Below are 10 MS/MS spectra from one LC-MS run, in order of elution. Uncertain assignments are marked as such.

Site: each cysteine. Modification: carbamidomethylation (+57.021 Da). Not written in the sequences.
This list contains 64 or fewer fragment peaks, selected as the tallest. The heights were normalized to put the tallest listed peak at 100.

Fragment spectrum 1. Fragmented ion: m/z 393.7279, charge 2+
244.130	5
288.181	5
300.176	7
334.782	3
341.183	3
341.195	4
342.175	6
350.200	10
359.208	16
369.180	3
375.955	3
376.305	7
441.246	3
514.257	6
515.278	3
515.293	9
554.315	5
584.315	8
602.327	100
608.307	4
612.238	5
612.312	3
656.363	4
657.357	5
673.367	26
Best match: none found

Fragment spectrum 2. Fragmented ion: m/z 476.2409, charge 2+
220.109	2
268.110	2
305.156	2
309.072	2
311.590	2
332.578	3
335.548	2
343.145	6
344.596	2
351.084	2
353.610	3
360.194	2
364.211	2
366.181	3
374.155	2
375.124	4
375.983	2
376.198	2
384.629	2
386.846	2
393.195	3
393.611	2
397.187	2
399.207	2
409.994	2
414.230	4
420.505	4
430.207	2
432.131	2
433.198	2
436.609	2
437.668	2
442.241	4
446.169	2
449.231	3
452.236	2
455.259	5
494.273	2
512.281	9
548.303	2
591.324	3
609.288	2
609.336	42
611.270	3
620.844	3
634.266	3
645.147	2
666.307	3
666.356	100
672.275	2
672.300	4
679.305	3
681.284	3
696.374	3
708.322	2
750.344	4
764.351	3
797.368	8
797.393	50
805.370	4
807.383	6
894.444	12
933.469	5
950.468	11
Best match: no confident match

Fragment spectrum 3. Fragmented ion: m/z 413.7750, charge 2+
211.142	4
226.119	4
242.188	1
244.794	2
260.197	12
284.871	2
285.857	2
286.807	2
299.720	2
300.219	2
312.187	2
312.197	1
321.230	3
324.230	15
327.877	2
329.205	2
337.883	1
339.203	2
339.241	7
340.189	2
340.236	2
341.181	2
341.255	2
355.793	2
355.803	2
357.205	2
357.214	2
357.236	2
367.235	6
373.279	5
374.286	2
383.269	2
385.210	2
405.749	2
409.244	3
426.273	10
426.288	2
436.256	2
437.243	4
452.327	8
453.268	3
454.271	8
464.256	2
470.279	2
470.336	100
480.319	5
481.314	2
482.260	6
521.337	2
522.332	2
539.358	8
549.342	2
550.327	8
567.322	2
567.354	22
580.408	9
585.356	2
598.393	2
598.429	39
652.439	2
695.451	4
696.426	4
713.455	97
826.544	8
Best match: IDKPILK
ID confidence: 0.90
Mods: none
Formula: C39H71N9O10
Matched intensity: 79%
Peak identities:
  242.188 y2-H2O
  260.197 y2
  299.720 y5 2+
  324.230 internal PIL
  339.203 b3-H2O
  339.241 internal KPI
  340.189 b3-NH3
  341.181 internal DKP
  357.214 b3
  357.236 y6 2+
  373.279 y3
  426.273 a4
  436.256 b4-H2O
  437.243 b4-NH3
  452.327 y4-H2O
  454.271 b4
  470.336 y4
  539.358 a5
  549.342 b5-H2O
  550.327 b5-NH3
  567.354 b5
  598.429 y5
  695.451 y6-H2O
  696.426 y6-NH3
  713.455 y6
  826.544 precursor

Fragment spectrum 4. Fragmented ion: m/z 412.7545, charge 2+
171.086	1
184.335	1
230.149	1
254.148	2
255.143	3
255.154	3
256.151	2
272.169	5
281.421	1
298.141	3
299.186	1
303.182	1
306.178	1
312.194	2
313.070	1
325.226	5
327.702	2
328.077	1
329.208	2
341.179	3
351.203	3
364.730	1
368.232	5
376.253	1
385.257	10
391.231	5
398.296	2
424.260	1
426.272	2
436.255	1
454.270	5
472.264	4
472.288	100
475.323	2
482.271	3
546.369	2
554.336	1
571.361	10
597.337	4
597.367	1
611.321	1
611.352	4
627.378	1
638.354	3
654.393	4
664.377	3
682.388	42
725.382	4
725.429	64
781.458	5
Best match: no peptide assigned

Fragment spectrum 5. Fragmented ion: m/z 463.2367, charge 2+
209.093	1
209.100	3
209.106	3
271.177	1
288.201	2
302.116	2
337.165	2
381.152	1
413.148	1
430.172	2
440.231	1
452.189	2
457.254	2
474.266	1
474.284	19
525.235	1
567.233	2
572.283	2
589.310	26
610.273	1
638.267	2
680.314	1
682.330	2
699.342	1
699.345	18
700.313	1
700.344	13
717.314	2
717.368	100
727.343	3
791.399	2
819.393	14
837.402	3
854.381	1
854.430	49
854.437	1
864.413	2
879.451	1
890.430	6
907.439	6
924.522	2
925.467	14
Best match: unknown

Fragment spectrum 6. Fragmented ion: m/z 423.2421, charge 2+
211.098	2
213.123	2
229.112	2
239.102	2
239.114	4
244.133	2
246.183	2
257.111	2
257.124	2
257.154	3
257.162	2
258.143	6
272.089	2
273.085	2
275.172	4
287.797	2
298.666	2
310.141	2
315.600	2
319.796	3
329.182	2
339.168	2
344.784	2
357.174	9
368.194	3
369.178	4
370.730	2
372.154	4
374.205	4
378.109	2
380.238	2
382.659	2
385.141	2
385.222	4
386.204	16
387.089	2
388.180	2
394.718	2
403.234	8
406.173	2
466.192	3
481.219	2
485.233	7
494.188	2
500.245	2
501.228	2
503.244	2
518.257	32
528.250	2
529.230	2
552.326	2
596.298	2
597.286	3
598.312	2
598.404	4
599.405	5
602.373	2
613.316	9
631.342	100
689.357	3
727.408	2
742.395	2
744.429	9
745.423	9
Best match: no confident match

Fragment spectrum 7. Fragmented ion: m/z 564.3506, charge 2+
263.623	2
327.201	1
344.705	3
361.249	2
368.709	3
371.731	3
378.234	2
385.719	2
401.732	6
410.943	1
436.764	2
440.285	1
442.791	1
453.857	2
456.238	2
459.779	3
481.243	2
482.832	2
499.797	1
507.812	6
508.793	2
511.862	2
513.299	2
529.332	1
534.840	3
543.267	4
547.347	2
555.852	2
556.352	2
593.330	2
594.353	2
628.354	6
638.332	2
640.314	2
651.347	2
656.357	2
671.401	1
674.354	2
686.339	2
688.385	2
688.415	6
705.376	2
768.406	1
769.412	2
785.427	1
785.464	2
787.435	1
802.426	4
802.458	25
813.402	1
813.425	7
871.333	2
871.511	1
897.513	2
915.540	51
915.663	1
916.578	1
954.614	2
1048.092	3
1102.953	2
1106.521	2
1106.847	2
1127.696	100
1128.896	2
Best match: IVLNRKEQK
ID confidence: 0.50
Peak identities:
  401.732 y6 2+
  440.285 b4
  507.812 y8 2+
  688.415 y5
  785.427 y6-NH3
  802.458 y6
  915.540 y7
  1127.696 precursor

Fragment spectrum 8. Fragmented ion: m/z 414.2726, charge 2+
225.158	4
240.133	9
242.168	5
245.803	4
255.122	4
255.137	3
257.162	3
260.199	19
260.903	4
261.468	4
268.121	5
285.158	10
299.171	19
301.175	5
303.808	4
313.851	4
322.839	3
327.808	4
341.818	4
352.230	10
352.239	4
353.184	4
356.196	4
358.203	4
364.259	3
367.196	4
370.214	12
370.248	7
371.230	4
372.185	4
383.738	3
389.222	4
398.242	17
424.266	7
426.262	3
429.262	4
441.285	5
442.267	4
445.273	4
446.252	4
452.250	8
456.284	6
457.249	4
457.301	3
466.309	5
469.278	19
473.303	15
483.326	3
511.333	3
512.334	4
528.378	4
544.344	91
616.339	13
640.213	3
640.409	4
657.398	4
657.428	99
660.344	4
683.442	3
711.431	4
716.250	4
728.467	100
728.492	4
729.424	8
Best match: unassigned

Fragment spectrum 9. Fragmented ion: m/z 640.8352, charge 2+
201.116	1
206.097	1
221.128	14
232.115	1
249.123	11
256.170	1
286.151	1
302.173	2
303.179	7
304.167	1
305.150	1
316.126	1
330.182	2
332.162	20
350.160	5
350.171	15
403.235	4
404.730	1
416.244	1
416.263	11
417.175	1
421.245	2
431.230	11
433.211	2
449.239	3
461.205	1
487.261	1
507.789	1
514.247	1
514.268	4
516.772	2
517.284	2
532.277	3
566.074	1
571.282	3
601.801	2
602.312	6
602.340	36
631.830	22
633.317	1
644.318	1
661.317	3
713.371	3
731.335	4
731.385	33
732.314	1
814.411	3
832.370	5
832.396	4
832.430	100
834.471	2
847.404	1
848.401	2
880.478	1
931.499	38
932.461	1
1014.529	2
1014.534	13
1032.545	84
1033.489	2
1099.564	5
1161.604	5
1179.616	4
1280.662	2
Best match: no confident match

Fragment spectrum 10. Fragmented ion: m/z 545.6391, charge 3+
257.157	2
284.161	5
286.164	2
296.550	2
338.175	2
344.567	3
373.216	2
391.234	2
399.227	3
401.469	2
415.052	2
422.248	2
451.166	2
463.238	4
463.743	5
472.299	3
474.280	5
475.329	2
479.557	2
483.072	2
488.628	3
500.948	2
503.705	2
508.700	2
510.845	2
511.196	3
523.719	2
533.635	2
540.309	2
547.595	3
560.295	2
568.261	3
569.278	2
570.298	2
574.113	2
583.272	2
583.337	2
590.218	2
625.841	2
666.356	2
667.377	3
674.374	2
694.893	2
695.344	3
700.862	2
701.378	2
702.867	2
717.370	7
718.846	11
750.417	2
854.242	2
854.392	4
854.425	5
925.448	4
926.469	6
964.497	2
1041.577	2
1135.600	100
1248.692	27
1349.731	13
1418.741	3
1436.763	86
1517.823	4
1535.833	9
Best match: QQAVLLKHQERER
ID confidence: 0.30
Peak identities:
  540.309 b5
  717.370 y5
  854.425 y6
  964.497 y7-H2O

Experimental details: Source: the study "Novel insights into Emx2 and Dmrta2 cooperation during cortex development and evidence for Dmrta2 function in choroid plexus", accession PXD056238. Species of origin: Mus musculus. The peptides come from proteins digested with trypsin. MS used: timsTOF Pro.